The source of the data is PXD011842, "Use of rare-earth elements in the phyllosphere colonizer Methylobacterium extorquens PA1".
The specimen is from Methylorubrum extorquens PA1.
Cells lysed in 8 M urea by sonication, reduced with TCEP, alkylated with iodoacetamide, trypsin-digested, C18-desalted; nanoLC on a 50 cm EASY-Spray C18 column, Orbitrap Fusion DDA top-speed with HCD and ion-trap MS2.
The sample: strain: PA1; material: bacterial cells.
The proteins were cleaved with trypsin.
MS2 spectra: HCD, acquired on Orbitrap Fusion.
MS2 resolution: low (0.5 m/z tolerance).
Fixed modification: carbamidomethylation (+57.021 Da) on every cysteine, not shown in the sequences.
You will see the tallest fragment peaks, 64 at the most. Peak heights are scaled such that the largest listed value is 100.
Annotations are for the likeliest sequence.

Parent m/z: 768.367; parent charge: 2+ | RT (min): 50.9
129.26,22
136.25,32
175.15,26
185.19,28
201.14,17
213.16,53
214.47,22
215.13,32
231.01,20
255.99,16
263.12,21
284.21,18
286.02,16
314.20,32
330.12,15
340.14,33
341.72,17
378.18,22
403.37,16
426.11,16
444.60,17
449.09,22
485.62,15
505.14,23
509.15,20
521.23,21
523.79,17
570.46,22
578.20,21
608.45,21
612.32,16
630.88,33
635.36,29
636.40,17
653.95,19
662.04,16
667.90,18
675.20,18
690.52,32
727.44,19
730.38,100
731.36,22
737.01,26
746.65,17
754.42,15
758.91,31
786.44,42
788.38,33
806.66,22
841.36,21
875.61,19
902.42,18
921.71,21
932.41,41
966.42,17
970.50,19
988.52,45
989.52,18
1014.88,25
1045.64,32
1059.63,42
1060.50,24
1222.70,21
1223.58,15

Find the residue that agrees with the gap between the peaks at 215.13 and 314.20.
Taking the difference yields 99.07, in agreement with valine (V), residue mass 99.07.

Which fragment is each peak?
175.15 y(1), 730.38 y(6), 988.52 y(8), 1059.63 y(9), 1222.70 y(10), 215.13 b(2), 314.20 b(3), 970.50 y(8)-H2O, 788.38 b(7)-H2O, 758.91 precursor-H2O²⁺, 136.25 Imm-Y, 731.36 y(6) M+1, 989.52 y(8) M+1, 1060.50 y(9) M+1, 1223.58 y(10) M+1

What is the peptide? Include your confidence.
VDVYAEEPSEELR
Assignment confidence: 98%

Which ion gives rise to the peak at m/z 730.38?
That's y(6) at m/z 730.38, in other words the last 6 residues (PSEELR), charge 1+.

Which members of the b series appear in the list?
b2 and b3.

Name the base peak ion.
m/z 730.38 is identified as y(6), representing the last 6 residues (PSEELR), charge 1+.

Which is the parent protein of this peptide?
Uroporphyrinogen-III C-methyltransferase (cobA, A0AAX3WBM1), residues 54 to 66 (not unique: other genes encoding it, 1).